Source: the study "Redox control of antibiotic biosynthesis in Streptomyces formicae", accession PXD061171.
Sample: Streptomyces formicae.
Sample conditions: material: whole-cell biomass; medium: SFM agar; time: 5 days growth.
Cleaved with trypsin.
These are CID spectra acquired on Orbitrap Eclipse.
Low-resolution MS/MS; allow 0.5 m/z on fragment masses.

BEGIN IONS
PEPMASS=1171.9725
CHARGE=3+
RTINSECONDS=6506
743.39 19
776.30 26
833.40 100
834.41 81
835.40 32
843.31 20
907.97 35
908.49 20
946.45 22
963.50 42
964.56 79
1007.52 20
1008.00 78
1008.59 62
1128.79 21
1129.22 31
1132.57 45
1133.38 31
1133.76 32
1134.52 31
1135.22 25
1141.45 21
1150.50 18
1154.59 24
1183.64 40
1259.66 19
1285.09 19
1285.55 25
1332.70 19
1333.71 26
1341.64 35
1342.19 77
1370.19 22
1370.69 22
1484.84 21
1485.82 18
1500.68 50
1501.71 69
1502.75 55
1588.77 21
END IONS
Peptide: [Acetyl]-STAATGK[TMTpro]PVVLIAEELSPATVDALGPDFEIR
Estimated probability: 90%
Calculated mass: 3512.8939 Da; Bonds covered: 10 of 30; Source protein: D-3-phosphoglycerate dehydrogenase (KY5_5674, A0A291QGG2); Location: 2-32
Peaks accounted for: 776.30: y6 | 833.40: y7 | 946.45: y8 | 1132.57: y10 | 1332.70: y12 | 1500.68: y14 | 1128.79: y21 2+ | 963.50: b7 | 1484.84: b12 | 743.39: b12 2+ | 907.97: b15 2+ | 1008.00: b17 2+ | 1285.09: b23 2+ | 1341.64: b24 2+ | 1370.19: b25 2+ | 1133.38: y10 M+1 | 1485.82: b12 M+1